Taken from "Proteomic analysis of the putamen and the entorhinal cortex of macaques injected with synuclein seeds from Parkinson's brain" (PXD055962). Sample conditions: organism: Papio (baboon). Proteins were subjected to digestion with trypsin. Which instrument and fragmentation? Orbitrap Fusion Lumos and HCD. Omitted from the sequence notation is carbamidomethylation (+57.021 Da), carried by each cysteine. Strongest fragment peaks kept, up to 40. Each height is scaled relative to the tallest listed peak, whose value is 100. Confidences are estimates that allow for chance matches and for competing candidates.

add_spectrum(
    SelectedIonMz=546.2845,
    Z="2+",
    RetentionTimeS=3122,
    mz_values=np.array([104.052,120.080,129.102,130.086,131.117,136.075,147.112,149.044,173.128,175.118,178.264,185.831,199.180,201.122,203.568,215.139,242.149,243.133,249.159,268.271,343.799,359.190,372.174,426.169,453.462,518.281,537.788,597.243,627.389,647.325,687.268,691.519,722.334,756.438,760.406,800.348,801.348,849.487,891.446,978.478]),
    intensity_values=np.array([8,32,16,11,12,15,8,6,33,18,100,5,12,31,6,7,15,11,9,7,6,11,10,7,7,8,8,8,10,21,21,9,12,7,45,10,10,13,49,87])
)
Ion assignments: 147.11: y1 +K | 518.28: y4 +ELE | 647.33: y5 +E | 760.41: y6 +I | 891.45: y7 +M | 978.48: y8 +S | 201.12: b2 +IS | 129.10: y1-H2O | 130.09: y1-NH3 | 173.13: a2 | 215.14: internal-IE-CO | 243.13: internal-IE | 372.17: internal-IEE | 104.05: imm. M
Leading candidate: ISMIEELEK (prob. 99%)
Modified residues: none
Calculated monoisotopic mass: 1090.5580 Da
Precursor error: -3.3 ppm
Cleavages seen: 6 of 8
Source protein: Lysine--tRNA ligase (KARS1, A0A096NUI5)
Protein positions: 444-452
Observed mass: 1090.554 Da
Order not shown by the fragments: E6-E8